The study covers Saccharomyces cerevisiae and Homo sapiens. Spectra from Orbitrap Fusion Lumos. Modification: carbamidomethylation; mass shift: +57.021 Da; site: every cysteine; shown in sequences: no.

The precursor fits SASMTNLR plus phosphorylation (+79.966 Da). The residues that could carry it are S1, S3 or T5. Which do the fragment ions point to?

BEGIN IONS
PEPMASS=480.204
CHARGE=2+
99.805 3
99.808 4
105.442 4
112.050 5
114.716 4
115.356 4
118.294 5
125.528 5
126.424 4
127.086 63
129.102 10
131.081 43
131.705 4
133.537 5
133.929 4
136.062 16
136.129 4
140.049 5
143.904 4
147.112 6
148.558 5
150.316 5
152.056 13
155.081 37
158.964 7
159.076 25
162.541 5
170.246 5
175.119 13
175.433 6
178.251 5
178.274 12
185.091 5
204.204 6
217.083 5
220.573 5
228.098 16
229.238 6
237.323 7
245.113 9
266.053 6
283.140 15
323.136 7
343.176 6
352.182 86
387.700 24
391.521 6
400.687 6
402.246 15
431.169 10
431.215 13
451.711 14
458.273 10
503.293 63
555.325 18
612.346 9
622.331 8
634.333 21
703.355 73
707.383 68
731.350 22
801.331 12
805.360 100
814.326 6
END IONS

The fragment evidence, b(2) at 159.076 and y(6) at 801.331, agrees with S3 but not with S1. The assignment to S3 agrees with y(4) at 503.293 and y(5) at 634.333, while the assignment to T5 does not. Site: S3. Peptide: SAS(+79.97)MTNLR.

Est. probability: 0.99
Labelled peaks: 131.081 a(2), 159.076 b(2), 175.119 y(1), 228.098 b(3)-H3PO4, 352.182 y(6)-H3PO4++, 387.700 y(7)-H3PO4++, 402.246 y(3), 431.215 prec-H3PO4++, 503.293 y(4), 634.333 y(5), 703.355 y(6)-H3PO4, 801.331 y(6)